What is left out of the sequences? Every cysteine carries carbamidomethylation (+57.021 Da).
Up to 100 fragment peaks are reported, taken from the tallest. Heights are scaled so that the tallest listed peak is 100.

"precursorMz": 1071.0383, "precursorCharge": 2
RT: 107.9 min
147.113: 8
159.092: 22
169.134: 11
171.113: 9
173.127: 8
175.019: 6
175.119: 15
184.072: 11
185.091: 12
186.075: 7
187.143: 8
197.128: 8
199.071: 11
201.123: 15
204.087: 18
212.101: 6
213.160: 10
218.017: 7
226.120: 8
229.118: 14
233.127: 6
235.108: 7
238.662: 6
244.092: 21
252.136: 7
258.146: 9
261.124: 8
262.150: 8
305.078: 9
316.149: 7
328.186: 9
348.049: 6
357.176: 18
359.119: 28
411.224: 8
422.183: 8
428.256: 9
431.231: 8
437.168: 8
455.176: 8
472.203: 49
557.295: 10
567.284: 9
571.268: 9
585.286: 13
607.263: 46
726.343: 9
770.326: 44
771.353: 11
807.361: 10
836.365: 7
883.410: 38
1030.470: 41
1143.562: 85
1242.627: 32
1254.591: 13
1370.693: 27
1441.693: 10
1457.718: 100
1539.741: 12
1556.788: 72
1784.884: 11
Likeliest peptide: LDQDIVSQVLFLYGQCSR, probability 99%
Mods: only the fixed ones
Formula: C94H149N25O30S
Share of listed intensity explained: 68%
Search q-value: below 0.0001
Precursor neutral mass: 2140.062 Da
Fragment assignments: 175.119 y1, 262.150 y2, 422.183 y3, 607.263 y5, 770.326 y6, 883.410 y7, 1030.470 y8, 1143.562 y9, 1242.627 y10, 1370.693 y11, 1457.718 y12, 1556.788 y13, 1784.884 y15, 229.118 b2, 357.176 b3, 472.203 b4, 585.286 b5, 455.176 b4-NH3, 567.284 b5-H2O, 201.123 a2, 557.295 a5, 213.160 IV internal, 244.092 DQ internal, 328.186 DIV internal, 359.119 DQD internal

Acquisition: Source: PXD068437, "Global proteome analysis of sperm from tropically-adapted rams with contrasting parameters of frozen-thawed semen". Taxonomy: Ovis aries. Experimental condition: strain: hair sheep. The protease here was trypsin. MS instrument: Q Exactive Plus.